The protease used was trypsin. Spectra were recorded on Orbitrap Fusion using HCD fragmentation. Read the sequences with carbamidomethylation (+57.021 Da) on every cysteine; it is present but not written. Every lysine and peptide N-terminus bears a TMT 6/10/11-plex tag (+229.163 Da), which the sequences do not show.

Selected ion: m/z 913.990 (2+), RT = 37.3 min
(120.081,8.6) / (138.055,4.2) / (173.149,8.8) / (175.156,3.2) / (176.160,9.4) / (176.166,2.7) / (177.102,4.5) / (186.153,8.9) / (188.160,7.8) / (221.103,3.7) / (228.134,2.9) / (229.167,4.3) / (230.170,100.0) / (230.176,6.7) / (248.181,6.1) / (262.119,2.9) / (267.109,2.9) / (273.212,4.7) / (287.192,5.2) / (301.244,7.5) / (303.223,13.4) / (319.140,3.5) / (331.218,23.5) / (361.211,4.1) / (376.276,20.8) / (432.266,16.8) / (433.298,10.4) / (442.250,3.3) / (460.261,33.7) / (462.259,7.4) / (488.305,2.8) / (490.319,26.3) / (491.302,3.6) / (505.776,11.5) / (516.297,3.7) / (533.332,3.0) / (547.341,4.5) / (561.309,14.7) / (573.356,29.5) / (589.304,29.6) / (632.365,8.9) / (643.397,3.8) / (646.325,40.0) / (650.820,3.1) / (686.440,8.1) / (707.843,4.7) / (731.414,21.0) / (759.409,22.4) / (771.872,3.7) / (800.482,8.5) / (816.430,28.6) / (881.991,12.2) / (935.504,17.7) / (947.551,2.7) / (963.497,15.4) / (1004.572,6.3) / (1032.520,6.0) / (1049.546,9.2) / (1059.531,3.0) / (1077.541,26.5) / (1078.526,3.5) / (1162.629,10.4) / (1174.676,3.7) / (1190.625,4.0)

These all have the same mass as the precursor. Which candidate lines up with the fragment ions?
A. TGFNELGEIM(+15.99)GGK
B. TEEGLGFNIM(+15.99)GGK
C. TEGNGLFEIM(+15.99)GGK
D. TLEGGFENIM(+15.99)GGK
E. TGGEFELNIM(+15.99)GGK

Final answer: B, TEEGLGFNIM(+15.99)GGK. b and y ions matched in the spectrum: 6 for A, 12 for B, 7 for C, 7 for D and 7 for E.

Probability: 99%
Marked peaks: y1 +K (376.276), y2 +G (433.298), y3 +G (490.319), b1 +T (331.218), b2 +E (460.261), b3 +E (589.304), b4 +G (646.325), b5 +L (759.409), b6 +G (816.430), b7 +F (963.497), b8 +N (1077.541), b9 +I (1190.625), y4-CH4SO (573.356), y5-CH4SO (686.440), y6-CH4SO (800.482), y7-CH4SO (947.551), y8-CH4SO (1004.572), y10-CH4SO (1174.676), b2-H2O (442.250), b8-H2O (1059.531), a1 (303.223), a2 (432.266), a3 (561.309), a5 (731.414), a7 (935.504), a8 (1049.546), a9 (1162.629), precursor-CH4SO++ (881.991), internal NI (228.134), internal FN (262.119), internal GFN (319.140), immonium F (120.081), cleaved tag (230.170)